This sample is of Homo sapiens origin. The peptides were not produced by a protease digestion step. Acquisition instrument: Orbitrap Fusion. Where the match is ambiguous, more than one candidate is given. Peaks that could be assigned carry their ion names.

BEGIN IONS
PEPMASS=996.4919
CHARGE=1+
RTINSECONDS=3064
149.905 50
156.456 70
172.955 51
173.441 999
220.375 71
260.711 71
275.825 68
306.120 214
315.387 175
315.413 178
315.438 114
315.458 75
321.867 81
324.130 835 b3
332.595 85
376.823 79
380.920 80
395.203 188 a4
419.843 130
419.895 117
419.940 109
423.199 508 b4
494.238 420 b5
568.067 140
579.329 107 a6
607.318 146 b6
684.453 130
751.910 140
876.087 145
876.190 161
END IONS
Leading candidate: GEHVALANW (0.98)
Modifications: none | Formula: C45H65N13O13 | Mass error: +2.2 ppm | Matched intensity: 38% | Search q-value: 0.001 | Protein: Translation initiation factor eIF2B subunit delta (EIF2B4, Q9UI10) | Position in protein: 468-476 | Residues the ladder does not order: G1-H3, A7-W9